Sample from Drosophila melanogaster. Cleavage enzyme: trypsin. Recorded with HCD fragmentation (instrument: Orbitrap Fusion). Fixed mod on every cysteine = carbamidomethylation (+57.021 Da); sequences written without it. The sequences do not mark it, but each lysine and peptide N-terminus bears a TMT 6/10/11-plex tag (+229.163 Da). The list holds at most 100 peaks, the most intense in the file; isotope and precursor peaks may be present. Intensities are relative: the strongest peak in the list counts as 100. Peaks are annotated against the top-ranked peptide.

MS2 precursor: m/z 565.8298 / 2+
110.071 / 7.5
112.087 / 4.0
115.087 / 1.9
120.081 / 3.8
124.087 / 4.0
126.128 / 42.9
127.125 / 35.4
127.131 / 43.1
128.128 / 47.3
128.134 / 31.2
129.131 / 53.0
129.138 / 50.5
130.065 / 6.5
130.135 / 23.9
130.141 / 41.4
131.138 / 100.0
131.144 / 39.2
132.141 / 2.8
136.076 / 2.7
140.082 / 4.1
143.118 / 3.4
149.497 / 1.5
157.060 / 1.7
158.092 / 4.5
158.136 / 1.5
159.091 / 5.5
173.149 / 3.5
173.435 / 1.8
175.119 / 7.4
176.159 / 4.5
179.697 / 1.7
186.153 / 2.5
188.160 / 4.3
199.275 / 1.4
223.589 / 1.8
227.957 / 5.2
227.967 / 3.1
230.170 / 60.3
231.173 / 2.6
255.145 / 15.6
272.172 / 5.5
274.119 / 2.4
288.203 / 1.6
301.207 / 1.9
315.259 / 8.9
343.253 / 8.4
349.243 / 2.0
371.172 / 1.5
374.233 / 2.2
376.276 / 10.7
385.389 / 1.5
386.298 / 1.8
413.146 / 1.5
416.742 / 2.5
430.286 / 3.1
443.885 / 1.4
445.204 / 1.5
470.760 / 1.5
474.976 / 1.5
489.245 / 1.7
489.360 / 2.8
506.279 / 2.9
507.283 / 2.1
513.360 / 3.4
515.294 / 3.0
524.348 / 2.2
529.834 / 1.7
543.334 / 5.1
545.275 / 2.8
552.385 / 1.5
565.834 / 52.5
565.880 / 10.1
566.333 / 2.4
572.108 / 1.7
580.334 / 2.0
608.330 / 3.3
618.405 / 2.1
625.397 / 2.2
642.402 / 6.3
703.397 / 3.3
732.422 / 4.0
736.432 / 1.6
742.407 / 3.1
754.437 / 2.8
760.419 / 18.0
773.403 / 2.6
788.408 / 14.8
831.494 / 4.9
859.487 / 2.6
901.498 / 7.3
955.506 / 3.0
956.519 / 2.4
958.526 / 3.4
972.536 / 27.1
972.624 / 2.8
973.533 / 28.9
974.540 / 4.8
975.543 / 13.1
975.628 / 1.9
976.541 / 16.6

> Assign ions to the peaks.
175.119,y1 +R
272.172,y2 +P
515.294,y5 +SGV
788.408,y7 +SW
343.253,b1 +I
430.286,b2 +S
703.397,b4 +WS
760.419,b5 +G
859.487,b6 +V
158.092,y1-NH3
255.145,y2-NH3
742.407,b5-H2O
315.259,a1
732.422,a5
831.494,a6
112.087,imm(R-NH3)
159.091,imm(W)
230.170,tag ion
126.128,tag reporter
127.125,tag reporter
127.131,tag reporter
128.128,tag reporter
128.134,tag reporter
129.131,tag reporter
129.138,tag reporter
130.135,tag reporter
130.141,tag reporter
131.138,tag reporter
131.144,tag reporter
132.141,tag reporter iso1
231.173,tag ion iso1

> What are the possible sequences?
- ISWSGVPR - confident

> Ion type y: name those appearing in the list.
y1, y2, y5 and y7.

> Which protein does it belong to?
LD44506p (Tbc1d22, Q95RC5), residues 242 to 249.

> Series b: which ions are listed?
b1, b2, b4, b5 and b6.